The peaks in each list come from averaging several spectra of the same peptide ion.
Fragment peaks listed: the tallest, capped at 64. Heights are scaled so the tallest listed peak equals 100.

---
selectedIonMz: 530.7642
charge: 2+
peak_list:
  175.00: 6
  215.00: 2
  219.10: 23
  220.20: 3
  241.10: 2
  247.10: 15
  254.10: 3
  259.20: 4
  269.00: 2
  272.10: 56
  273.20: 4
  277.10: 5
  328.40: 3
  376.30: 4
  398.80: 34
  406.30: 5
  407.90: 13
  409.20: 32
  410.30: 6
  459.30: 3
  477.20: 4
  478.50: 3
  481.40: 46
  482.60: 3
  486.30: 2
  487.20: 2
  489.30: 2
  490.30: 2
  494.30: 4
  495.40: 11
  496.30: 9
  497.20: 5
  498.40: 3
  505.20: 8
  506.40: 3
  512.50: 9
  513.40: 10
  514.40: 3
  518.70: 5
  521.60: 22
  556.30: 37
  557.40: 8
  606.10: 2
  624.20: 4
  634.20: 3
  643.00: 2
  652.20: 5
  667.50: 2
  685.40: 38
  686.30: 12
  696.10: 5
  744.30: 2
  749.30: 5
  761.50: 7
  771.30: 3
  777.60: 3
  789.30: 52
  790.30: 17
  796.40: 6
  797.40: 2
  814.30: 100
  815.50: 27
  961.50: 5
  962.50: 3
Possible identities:
  VFEEFHPR (prob. 0.99)
Modified residues: none
Molecular formula: C50H69N13O13
Theoretical neutral mass: 1059.5138 Da
Share of listed intensity explained: 76%
Backbone bonds with an ion: 7 of 7
Taxon: Schizosaccharomyces pombe
Fragment ions: 175.00 -> y(1)+, 219.10 -> a(2)+, 247.10 -> b(2)+, 254.10 -> y(2)-H2O+, 272.10 -> y(2)+, 398.80 -> y(6)-H2O++, 407.90 -> y(6)++, 409.20 -> y(3)+, 410.30 -> y(3)+ iso1, 477.20 -> a(4)+, 481.40 -> y(7)++, 505.20 -> b(4)+, 506.40 -> b(4)+ iso1, 521.60 -> parent-H2O++, 556.30 -> y(4)+, 557.40 -> y(4)+ iso1, 634.20 -> b(5)-H2O+, 652.20 -> b(5)+, 685.40 -> y(5)+, 686.30 -> y(5)+ iso1, 771.30 -> b(6)-H2O+, 789.30 -> b(6)+, 790.30 -> b(6)+ iso1, 796.40 -> y(6)-H2O+, 814.30 -> y(6)+, 961.50 -> y(7)+, 962.50 -> y(7)+ iso1

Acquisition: The sample material stems from Schizosaccharomyces pombe. Spectra were acquired by CID fragmentation. Fragments were measured at unit resolution, so match them within 0.5 m/z.